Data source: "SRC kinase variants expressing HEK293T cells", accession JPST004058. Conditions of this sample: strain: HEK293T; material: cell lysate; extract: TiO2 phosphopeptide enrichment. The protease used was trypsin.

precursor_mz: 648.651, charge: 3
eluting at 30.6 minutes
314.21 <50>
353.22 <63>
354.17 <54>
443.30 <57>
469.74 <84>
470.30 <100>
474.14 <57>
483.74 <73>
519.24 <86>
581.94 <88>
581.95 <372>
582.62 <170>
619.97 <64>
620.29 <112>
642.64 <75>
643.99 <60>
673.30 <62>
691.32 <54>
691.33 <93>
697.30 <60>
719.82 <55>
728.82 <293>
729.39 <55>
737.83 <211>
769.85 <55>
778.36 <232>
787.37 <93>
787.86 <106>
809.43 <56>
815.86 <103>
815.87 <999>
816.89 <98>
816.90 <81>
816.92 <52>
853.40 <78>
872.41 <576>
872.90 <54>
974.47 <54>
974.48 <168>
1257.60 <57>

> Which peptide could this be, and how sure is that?
1. SLIGVEY[Phospho]KPVSATGAEDK (confident, 99%)

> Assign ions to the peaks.
519.24 [y5] | 620.29 [y6] | 691.33 [y7] | 778.36 [y8] | 974.48 [y10] | 673.30 [y12^2+] | 737.83 [y13^2+] | 787.37 [y14^2+] | 815.87 [y15^2+] | 872.41 [y16^2+] | 581.95 [y16^3+] | 314.21 [b3] | 470.30 [b5] | 728.82 [y13-H2O^2+] | 353.22 [b4-H2O] | 642.64 [prec-H2O^3+]